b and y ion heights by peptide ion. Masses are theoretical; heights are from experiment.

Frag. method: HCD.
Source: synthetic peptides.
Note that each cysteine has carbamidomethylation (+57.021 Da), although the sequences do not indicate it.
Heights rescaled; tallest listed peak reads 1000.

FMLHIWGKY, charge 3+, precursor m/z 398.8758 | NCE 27
182.081|390 "y(1)+"
265.133|50 "b(4)++"
279.116|110 "b(2)+"
310.176|180 "y(2)+"
333.684|40 "y(5)++"
367.198|320 "y(3)+"
402.214|1000 "y(6)++"
458.756|690 "y(7)++"
524.276|750 "y(8)++"
529.259|120 "b(4)+"
553.277|480 "y(4)+"
642.343|20 "b(5)+"
666.361|320 "y(5)+"
803.420|170 "y(6)+"
916.504|30 "y(7)+"

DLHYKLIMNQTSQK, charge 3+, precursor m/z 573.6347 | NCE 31
147.113|513 "y(1)+"
229.118|77 "b(2)+"
275.171|103 "y(2)+"
353.180|26 "y(6)++"
362.203|308 "y(3)+"
366.177|667 "b(3)+"
385.713|205 "b(6)++"
418.700|128 "y(7)++"
442.255|179 "b(7)++"
463.251|564 "y(4)+"
507.776|103 "b(8)++"
529.241|205 "b(4)+"
564.797|103 "b(9)++"
591.310|359 "y(5)+"
595.832|128 "y(10)++"
628.826|77 "b(10)++"
657.336|282 "b(5)+"
677.363|385 "y(11)++"
679.350|51 "b(11)++"
705.353|1000 "y(6)+"
722.866|26 "b(12)++"
745.893|461 "y(12)++"
770.420|436 "b(6)+"
836.393|923 "y(7)+"
883.504|231 "b(7)+"
949.477|256 "y(8)+"
1014.544|77 "b(8)+"
1062.561|154 "y(9)+"
1128.587|26 "b(9)+"
1190.656|77 "y(10)+"

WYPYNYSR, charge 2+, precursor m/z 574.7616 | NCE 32
175.119|20 "y(1)+"
350.150|40 "b(2)+"
400.190|200 "y(6)++"
425.214|20 "y(3)+"
481.722|10 "y(7)++"
539.257|120 "y(4)+"
702.321|140 "y(5)+"
799.373|1000 "y(6)+"
962.437|50 "y(7)+"

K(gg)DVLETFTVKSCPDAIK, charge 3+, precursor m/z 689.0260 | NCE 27
147.113|370 "y(1)+"
260.197|140 "y(2)+"
331.234|260 "y(3)+"
358.172|280 "b(2)+"
457.241|290 "b(3)+"
459.739|180 "y(8)++"
509.273|60 "y(9)++"
543.314|170 "y(5)+"
559.797|110 "y(10)++"
570.325|180 "b(4)+"
633.332|90 "y(11)++"
683.855|350 "y(12)++"
699.367|160 "b(5)+"
703.344|110 "y(6)+"
748.377|400 "y(13)++"
790.376|710 "y(7)+"
800.415|210 "b(6)+"
804.919|830 "y(14)++"
854.453|1000 "y(15)++"
867.922|210 "b(14)++"
903.441|300 "b(15)++"
911.966|800 "y(16)++"
918.471|520 "y(8)+"
947.483|140 "b(7)+"
1017.540|190 "y(9)+"
1118.587|210 "y(10)+"
1147.599|160 "b(9)+"

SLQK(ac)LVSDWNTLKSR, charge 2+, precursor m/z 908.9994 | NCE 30
175.119|50 "y(1)+"
201.123|80 "b(2)+"
262.151|160 "y(2)+"
329.182|120 "b(3)+"
390.246|130 "y(3)+"
499.287|550 "b(4)+"
503.330|60 "y(4)+"
604.378|60 "y(5)+"
612.372|290 "b(5)+"
659.859|10 "y(11)++"
711.440|110 "b(6)+"
718.421|110 "y(6)+"
744.912|200 "y(12)++"
798.472|30 "b(7)+"
808.941|260 "y(13)++"
865.483|30 "y(14)++"
904.500|430 "y(7)+"
913.499|30 "b(8)+"
1019.527|210 "y(8)+"
1099.578|10 "b(9)+"
1106.559|1000 "y(9)+"
1205.627|850 "y(10)+"
1314.669|30 "b(11)+"
1318.711|540 "y(11)+"
1427.753|10 "b(12)+"
1488.817|240 "y(12)+"
1616.875|10 "y(13)+"